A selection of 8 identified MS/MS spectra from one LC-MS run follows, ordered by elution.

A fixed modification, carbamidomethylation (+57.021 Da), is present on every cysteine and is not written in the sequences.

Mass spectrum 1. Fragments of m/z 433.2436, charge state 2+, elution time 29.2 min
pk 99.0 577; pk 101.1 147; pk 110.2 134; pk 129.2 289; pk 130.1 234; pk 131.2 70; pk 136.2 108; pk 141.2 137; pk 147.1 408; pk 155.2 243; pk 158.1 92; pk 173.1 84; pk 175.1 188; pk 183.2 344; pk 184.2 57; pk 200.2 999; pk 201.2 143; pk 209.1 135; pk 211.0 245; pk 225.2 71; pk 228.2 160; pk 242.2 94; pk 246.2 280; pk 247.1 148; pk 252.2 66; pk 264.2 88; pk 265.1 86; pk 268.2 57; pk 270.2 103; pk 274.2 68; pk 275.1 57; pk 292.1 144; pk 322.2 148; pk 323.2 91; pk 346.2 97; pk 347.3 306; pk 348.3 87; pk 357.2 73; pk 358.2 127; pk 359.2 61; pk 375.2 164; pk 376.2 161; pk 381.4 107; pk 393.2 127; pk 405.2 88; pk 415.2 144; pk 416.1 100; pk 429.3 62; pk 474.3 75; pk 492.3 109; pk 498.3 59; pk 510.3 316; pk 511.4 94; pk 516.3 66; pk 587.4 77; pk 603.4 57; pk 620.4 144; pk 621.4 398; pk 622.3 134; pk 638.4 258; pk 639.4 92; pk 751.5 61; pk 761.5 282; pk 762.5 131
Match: NLQYTVK (confidence 99%)
PTMs: none; Protein match: Paraflagellar rod protein (Tb03.5L5.480, Q580U4)
What each peak is: y1-H2O = 129.2; imm(Y) = 136.2; y1 = 147.1; a2 = 200.2; b2 = 228.2; y2 = 246.2; y3 = 347.3; y4-H2O = 492.3; y4 = 510.3; y4 M+1 = 511.4; b5-NH3 = 603.4; b5 or y5-H2O = 620.4; y5-NH3 = 621.4; y5-NH3 M+1 = 622.3; y5 = 638.4; y5 M+1 = 639.4; y6 = 751.5

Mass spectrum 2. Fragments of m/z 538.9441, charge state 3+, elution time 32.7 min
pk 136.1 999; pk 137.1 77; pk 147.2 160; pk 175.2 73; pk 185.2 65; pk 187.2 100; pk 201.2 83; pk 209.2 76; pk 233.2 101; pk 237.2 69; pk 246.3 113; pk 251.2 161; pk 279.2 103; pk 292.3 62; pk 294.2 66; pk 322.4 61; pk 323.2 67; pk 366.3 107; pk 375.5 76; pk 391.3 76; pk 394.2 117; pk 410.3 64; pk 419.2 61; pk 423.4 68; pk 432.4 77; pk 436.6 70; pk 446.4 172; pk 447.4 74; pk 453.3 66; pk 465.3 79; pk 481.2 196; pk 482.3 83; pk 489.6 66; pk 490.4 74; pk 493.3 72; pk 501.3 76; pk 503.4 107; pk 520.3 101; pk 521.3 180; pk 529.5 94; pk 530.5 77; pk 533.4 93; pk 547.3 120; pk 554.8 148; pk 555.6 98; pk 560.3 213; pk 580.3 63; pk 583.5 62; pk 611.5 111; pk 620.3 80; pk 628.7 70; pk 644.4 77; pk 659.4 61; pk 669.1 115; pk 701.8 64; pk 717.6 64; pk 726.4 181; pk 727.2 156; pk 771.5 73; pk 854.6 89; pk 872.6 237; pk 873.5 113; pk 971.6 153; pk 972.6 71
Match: YDDLHVTSTHSLVK (confidence 99%)
PTMs: none; Protein match: DNA-directed DNA polymerase (Tb11.02.0770, Q386I5)
What each peak is: imm(Y) = 136.1; y1 = 147.2; y2 = 246.3; a2 = 251.2; b2 = 279.2; y5++ = 292.3; a3 = 366.3; b3 = 394.2; y4 = 446.4; precursor-H2O+++ = 533.4; y10++ = 554.8; y5 = 583.5; y11++ = 611.5; b5 = 644.4; y12++ = 669.1; y7 = 771.5; y8-H2O = 854.6; y8 = 872.6; y8 M+1 = 873.5; y9 = 971.6; y9 M+1 = 972.6

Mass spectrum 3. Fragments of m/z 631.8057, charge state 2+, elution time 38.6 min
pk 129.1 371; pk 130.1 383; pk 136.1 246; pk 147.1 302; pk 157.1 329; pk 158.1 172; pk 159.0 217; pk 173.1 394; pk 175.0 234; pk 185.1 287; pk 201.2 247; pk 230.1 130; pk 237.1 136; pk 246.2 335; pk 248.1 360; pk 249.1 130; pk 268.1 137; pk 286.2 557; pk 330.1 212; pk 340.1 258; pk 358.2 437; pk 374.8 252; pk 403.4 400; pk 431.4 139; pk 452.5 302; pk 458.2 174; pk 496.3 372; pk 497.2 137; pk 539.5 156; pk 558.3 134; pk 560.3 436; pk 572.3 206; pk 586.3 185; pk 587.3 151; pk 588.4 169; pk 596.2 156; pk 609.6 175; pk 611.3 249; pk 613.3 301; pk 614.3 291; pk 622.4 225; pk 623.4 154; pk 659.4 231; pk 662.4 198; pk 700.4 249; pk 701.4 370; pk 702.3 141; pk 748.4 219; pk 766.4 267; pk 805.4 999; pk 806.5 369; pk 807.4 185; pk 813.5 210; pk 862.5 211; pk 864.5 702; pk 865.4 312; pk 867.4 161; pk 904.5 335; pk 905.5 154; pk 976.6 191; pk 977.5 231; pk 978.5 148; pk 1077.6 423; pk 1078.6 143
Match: GDLLYENPDAR (confidence 99%)
PTMs: none; Protein match: Uncharacterized protein (Tb10.26.1000, Q389N4)
What each peak is: imm(Y) = 136.1; y1-H2O = 157.1; b2 = 173.1; y1 = 175.0; y2 = 246.2; b3-H2O = 268.1; b3 = 286.2; y4 = 458.2; y5 = 572.3; y6 = 701.4; y6 M+1 = 702.3; b7 = 805.4; b7 M+1 = 806.5; y7 = 864.5; y7 M+1 = 865.4; y8 = 977.5; y8 M+1 = 978.5

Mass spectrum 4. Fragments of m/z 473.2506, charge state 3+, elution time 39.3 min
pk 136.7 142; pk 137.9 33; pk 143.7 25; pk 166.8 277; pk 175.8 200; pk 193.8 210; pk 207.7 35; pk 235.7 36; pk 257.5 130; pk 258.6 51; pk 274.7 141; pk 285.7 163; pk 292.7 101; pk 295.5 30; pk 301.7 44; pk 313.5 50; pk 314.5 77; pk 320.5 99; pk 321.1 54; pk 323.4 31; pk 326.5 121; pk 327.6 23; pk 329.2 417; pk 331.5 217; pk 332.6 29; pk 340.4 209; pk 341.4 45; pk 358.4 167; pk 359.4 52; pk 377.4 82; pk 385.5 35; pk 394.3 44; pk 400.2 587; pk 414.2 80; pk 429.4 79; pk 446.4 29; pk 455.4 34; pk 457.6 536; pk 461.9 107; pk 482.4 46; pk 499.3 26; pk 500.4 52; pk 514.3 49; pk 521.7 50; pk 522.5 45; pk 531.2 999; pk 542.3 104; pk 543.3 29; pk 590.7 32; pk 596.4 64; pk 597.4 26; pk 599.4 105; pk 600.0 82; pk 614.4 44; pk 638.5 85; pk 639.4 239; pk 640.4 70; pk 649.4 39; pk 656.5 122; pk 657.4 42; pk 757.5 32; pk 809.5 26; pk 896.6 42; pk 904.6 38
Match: GYHFSGIPLDRR (confidence 99%)
PTMs: none; Protein match: Acetyl-CoA carboxylase, putative (Tb08.10K10.720, Q57YR7)
What each peak is: y6+++ = 257.5; y5++ = 329.2; y2 = 331.5; b3-H2O = 340.4; b3 = 358.4; b3 M+1 = 359.4; y6++ = 385.5; y10+++ = 400.2; y7++ = 414.2; y3-NH3 = 429.4; y3 = 446.4; y8++ = 457.6; y9++ = 531.2; y10++ = 599.4; y5-H2O = 638.5; b6 = 649.4; y5 = 656.5; y5 M+1 = 657.4

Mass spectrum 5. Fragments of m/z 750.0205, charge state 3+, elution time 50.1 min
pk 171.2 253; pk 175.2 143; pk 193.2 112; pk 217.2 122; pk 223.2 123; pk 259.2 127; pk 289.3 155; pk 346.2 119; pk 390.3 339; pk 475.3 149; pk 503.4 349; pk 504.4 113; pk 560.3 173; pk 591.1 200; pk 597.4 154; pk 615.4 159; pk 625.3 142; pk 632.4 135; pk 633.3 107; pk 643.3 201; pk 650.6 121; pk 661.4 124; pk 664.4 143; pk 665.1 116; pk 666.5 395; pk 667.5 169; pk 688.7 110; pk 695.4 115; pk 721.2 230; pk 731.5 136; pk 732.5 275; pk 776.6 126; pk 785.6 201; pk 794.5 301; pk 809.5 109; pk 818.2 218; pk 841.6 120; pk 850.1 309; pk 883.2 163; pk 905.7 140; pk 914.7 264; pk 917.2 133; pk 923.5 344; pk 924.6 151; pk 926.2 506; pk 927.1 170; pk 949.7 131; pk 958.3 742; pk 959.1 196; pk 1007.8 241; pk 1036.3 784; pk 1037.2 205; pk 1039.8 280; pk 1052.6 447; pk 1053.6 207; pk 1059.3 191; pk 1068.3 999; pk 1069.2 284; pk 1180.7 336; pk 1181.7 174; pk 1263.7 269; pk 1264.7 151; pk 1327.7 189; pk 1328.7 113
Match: IGYSEEEIM[Oxidation]KEEQYLTNR (confidence 99%)
PTMs: oxidation on M9
What each peak is: b2 = 171.2; y1 = 175.2; y2 = 289.3; y3 = 390.3; y4 = 503.4; y4 M+1 = 504.4; y9++ = 591.1; b6-H2O = 661.4; y10++ = 664.4; y5 = 666.5; y5 M+1 = 667.5; y11++ = 721.2; y12-H2O++ or y6-H2O = 776.6; y12++ = 785.6; y6 = 794.5; y13++ = 850.1; y14++ = 914.7; y7 = 923.5; y7 M+1 = 924.6; y15++ = 958.3; y16++ = 1039.8; y8 = 1052.6; y8 M+1 = 1053.6; y17++ = 1068.3; y9 = 1180.7; y9 M+1 = 1181.7; y10 = 1327.7; y10 M+1 = 1328.7

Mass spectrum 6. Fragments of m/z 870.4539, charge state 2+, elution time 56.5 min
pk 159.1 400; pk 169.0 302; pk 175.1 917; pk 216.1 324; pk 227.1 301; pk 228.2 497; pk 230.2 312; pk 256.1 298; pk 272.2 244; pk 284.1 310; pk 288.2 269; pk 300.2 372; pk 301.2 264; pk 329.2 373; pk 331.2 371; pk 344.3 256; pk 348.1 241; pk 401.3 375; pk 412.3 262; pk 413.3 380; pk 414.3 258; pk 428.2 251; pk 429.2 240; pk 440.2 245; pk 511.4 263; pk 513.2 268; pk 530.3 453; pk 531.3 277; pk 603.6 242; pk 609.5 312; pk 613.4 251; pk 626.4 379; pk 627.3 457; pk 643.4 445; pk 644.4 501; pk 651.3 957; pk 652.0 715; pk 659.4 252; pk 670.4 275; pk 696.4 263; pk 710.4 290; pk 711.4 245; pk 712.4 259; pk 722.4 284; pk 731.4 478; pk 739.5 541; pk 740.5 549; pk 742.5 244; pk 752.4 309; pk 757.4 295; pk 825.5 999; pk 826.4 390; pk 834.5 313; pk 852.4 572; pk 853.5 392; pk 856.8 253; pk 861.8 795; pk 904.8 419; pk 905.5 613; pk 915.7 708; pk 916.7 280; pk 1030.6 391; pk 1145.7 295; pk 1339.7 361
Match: [Gln->pyro-Glu]-QVLDRDDAISNELLR (confidence 99%)
PTMs: cyclisation to pyroglutamate on the N-terminus; Protein match: Uncharacterized protein (Tb10.6k15.1120, Q38A46)
What each peak is: y1 = 175.1; y2 = 288.2; y3 = 401.3; b7++ = 413.3; y4-NH3 = 513.2; y4 = 530.3; y5 = 644.4; y11++ = 651.3; b12++ = 670.4; b6 = 710.4; y6 = 731.4; b7 = 825.5; b7 M+1 = 826.4; precursor-H2O++ = 861.8; y8 = 915.7; y8 M+1 = 916.7; y9 = 1030.6; y10 = 1145.7; b12 = 1339.7

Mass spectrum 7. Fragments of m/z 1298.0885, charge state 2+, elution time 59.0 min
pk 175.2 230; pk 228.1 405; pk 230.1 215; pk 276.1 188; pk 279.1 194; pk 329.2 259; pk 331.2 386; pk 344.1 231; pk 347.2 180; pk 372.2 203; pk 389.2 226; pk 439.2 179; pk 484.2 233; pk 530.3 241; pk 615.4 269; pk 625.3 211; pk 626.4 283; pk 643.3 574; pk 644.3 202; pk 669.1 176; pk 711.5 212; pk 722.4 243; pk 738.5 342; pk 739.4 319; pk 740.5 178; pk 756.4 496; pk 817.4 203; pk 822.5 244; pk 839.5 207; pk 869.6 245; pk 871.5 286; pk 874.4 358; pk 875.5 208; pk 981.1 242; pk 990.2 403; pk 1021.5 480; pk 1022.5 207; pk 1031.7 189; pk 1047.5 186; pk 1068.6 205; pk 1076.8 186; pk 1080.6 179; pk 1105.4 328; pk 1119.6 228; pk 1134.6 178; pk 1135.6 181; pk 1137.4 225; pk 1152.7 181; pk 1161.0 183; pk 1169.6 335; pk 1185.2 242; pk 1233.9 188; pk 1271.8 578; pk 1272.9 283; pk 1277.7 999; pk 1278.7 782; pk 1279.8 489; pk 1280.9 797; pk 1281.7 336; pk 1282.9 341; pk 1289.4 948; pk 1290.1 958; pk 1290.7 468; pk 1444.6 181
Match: QFLIDTTDETCHLFGGFEHGDR (confidence 99%)
PTMs: only the fixed ones; Protein match: Uncharacterized protein (Tb08.5H5.480, Q57UJ2)
What each peak is: y1 = 175.2; b2 = 276.1; y3-H2O = 329.2; y3 = 347.2; b3-NH3 = 372.2; b3 = 389.2; y4 = 484.2; y7 = 817.4; y8 = 874.4; y8 M+1 = 875.5; y17++ = 990.2; y9 = 1021.5; y9 M+1 = 1022.5; y18++ or b18-H2O++ = 1047.5; y10 = 1134.6; y11 = 1271.8; y11 M+1 = 1272.9; precursor-H2O++ = 1289.4; b12-NH3 = 1444.6

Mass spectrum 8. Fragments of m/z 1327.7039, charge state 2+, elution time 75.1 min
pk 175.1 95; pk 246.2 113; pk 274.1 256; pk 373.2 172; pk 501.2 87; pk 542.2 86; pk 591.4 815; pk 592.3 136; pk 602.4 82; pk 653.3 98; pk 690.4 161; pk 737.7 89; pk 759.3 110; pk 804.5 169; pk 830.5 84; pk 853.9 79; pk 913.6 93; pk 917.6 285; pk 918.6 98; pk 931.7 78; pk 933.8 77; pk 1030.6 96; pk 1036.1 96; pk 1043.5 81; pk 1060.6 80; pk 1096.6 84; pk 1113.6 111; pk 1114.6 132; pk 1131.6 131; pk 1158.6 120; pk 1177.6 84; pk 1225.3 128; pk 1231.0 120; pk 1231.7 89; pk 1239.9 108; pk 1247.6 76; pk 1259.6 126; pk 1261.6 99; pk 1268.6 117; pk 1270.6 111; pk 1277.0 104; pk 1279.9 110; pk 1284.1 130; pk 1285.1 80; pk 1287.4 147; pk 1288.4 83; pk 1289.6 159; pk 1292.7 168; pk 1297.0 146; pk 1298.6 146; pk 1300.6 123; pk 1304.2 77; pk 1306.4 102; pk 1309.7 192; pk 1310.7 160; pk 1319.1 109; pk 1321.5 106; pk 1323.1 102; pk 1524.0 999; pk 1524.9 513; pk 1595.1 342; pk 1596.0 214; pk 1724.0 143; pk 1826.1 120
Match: CLVQTGGNTEAPVPSLILNVPFTAR (confidence 99%)
PTMs: only the fixed ones; Protein match: Uncharacterized protein (Tb09.211.2010, Q38DV3)
What each peak is: y1 = 175.1; y2 or a2 = 246.2; b2 = 274.1; b3 = 373.2; b4 = 501.2; y5 = 591.4; y5 M+1 = 592.3; b5 = 602.4; y6 = 690.4; y7 = 804.5; b8 = 830.5; y8 = 917.6; y8 M+1 = 918.6; b9 = 931.7; y9 = 1030.6; b10-NH3 = 1043.5; b10 = 1060.6; b11-H2O = 1113.6; b11-NH3 = 1114.6; b11 = 1131.6; y24++ = 1247.6; b13-H2O = 1309.7; precursor-H2O++ = 1319.1; y14 = 1524.0; y14 M+1 = 1524.9; y15 = 1595.1; y15 M+1 = 1596.0; y16 = 1724.0

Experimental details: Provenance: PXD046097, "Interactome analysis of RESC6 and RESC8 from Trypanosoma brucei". Sample origin: Trypanosoma brucei. Sample details: strain: procyclic form 29-13; material: mitochondrial extract; extract: streptavidin pulldown of biotinylated proteins; genotype: RESC6-TurboID, RESC14 RNAi. Digestion protease: trypsin. The peptide ions were fragmented by HCD; the mass spectrometer was Orbitrap Fusion Lumos. The fragment scans are low resolution (about ±0.5 m/z).